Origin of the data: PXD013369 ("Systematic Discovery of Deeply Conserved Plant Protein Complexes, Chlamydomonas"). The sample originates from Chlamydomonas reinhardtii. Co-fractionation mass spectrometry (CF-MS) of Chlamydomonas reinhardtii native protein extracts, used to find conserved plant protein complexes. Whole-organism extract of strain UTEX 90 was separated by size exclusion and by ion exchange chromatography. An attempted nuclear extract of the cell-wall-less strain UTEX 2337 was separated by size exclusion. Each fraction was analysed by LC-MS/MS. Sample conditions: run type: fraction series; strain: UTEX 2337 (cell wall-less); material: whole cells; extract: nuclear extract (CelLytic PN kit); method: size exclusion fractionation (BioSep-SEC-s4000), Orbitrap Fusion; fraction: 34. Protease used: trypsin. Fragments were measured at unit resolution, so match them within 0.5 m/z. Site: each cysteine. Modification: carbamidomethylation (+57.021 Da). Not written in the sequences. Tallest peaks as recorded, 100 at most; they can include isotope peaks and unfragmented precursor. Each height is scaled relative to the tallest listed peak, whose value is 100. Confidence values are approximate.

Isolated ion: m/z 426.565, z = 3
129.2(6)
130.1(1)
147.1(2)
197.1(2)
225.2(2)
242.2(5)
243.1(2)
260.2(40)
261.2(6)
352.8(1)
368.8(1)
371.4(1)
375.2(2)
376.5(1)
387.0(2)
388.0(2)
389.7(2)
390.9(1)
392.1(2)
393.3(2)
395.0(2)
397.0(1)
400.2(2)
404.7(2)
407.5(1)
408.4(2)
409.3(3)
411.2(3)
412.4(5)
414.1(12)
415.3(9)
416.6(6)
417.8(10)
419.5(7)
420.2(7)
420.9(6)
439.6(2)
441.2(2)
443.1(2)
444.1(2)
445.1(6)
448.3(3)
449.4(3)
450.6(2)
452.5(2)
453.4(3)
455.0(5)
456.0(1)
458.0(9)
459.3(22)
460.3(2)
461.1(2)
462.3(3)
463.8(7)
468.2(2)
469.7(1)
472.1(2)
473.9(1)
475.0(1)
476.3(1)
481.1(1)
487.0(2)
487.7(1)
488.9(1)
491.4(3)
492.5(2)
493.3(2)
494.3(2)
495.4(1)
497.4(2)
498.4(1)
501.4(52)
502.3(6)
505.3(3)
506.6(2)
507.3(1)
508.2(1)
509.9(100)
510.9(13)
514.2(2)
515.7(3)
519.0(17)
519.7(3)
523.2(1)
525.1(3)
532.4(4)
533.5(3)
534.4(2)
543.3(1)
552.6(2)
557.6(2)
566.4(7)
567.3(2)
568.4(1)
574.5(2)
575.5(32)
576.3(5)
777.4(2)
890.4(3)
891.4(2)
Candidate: KLATSMRDDLK 99%
Modified residues: none | Chemical formula: C53H96N16O18S | Calculated mass: 1276.6809 Da | Intensity explained: 49% | Bond coverage: 6 of 10 | Source protein: GIY-YIG domain-containing protein (Q06747) | Protein positions: 114-124 | Species: Chlamydomonas reinhardtii | Order taken from the database: A3-T4, M6-D9
Identified fragments:
- 147.1: y1
- 225.2: b2-NH3
- 260.2: y2
- 414.1: b4
- 501.4: b5
- 502.3: b5 M+1
- 509.9: b9++
- 519.0: y9++
- 575.5: y10++
- 777.4: y6